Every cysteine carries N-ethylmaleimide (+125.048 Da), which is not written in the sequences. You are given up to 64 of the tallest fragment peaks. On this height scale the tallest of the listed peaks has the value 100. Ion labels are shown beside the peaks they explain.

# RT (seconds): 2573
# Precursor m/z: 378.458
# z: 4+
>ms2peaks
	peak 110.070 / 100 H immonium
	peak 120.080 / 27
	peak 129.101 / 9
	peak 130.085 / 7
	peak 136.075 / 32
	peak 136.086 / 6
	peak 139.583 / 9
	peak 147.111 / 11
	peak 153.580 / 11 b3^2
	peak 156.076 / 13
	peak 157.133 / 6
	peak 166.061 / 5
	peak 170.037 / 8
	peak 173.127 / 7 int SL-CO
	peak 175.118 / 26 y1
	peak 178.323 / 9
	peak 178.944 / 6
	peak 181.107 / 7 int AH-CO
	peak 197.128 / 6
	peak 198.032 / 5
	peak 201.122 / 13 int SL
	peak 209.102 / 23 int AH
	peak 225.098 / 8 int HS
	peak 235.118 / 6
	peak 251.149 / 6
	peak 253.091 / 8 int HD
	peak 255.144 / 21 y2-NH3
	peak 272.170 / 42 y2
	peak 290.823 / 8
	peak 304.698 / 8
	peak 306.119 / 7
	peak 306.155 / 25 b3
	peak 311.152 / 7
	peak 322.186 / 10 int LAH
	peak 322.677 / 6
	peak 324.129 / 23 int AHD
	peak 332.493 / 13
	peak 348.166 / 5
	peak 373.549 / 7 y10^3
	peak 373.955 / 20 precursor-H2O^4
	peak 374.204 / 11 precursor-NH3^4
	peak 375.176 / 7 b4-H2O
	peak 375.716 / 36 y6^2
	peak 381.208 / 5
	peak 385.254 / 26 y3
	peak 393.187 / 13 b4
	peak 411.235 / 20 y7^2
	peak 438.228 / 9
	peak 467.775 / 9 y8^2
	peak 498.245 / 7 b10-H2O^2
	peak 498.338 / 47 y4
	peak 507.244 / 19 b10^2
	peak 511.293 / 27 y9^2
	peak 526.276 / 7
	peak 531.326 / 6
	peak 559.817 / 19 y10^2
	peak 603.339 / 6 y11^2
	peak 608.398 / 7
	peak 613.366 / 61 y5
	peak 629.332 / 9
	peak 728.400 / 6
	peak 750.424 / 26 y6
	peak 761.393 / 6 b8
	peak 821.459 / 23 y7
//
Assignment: PAHSPSLAHDLLPR 99%
Calculated monoisotopic mass: 1509.8052 Da; Intensity explained: 72%; Measured neutral mass: 1509.803 Da; Order not shown by the fragments: P1-H3

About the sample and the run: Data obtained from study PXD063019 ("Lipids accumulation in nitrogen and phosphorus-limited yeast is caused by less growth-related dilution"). The study covers Yarrowia lipolytica and Rhodotorula toruloides. Conditions of this sample: strain: IFO0880; material: cells; method: label-free data-dependent acquisition, Orbitrap Fusion Lumos. The proteins had been digested by trypsin. For these spectra the fragmentation method was HCD.